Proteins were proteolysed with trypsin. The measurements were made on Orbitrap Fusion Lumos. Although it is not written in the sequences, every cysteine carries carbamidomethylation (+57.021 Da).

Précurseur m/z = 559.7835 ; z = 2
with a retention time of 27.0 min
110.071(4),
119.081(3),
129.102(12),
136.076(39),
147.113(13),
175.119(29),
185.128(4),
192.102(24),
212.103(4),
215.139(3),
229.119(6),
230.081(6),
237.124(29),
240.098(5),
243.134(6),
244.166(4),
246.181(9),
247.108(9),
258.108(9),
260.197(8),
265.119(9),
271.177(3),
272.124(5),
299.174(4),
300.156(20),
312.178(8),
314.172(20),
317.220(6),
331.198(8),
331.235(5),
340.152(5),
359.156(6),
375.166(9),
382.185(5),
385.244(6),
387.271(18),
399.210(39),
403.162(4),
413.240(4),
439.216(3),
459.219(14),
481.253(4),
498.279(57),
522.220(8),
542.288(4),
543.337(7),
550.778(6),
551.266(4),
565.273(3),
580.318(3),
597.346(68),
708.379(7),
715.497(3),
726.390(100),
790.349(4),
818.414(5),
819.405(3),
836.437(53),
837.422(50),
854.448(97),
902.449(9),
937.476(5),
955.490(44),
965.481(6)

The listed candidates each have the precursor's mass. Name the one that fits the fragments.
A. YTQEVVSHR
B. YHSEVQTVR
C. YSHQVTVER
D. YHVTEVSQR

Selected: A, YTQEVVSHR.

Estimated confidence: 0.99
What each peak is: Imm-H (110.071); Imm-Y (136.076); y1 (175.119); int. EV (229.119); a2 (237.124); int. QE-H2O (240.098); b2-H2O (247.108); int. QE (258.108); b2 (265.119); y5++ (299.174); y2 (312.178); int. TQE (359.156); b3-H2O (375.166); y3-NH3 (382.185); y3 (399.210); y4-NH3 (481.253); y4 (498.279); b4 (522.220); prec-H2O++ (550.778); prec-NH3++ (551.266); y5-NH3 (580.318); y5 (597.346); y6-H2O (708.379); y6 (726.390); y7-H2O (836.437); y7-NH3 (837.422); y7 (854.448); y8-H2O (937.476); y8 (955.490)